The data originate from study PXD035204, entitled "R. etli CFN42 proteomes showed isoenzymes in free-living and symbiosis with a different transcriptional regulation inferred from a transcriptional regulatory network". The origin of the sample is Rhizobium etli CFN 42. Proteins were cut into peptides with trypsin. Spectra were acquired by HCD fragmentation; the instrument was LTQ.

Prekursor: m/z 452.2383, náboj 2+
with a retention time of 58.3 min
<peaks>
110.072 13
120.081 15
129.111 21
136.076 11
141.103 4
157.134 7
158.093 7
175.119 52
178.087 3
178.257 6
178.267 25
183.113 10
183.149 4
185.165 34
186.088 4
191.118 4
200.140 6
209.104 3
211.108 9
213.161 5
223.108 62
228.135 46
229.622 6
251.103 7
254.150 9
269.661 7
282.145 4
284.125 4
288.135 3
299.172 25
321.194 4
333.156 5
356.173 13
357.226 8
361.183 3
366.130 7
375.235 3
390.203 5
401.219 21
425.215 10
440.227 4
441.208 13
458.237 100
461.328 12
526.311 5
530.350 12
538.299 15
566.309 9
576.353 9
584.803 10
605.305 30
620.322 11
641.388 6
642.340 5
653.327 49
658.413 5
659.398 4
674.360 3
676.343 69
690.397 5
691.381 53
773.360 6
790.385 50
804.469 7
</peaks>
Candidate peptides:
1. INAFPADR, probability 99%
Calculated monoisotopic mass: 902.4610 Da; Share of listed intensity explained: 46%; Bonds covered: 6 of 7; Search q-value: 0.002; Residues the ladder does not order: A6-D7
Peak labels: imm F at 120.081, y1-NH3 at 158.093, y1 at 175.119, int(NA) at 186.088, a2 at 200.140, b2-NH3 at 211.108, b2 at 228.135, y4++ at 229.622, b3-NH3 at 282.145, int(PAD) at 284.125, b3 at 299.172, int(NAF) at 333.156, y3 at 361.183, y4-H2O at 440.227, y4-NH3 at 441.208, y4 at 458.237, y5 at 605.305, y6 at 676.343, y7-NH3 at 773.360, y7 at 790.385